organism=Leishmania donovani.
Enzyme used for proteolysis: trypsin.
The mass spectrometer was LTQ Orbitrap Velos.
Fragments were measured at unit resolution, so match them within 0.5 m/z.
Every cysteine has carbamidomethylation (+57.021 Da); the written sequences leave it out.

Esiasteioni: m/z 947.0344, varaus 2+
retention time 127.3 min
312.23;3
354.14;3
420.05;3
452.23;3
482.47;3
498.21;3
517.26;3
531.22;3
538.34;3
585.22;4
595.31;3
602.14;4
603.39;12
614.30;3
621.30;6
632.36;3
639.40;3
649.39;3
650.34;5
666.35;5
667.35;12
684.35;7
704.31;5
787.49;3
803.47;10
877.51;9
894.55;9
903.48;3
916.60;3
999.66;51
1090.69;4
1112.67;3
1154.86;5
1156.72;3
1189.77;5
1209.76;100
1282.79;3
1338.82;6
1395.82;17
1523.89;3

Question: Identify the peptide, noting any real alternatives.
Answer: VNVGQGEPIPVVTAATNVK
Conf.: high

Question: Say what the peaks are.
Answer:
y12 1209.76
y10 999.66
y14 1395.82
b7-17 667.35
y6 603.39
y8 803.47
b9 894.55
b9-17 877.51
b7 684.35
y13 1338.82
b7-18 666.35
y7 704.31
b12 1189.77
b11 1090.69
b5 498.21
y11 1112.67
y15 1523.89
b6-17 538.34

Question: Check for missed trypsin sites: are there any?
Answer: None.

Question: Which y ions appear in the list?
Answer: y6, y7, y8, y10, y11, y12, y13, y14 and y15.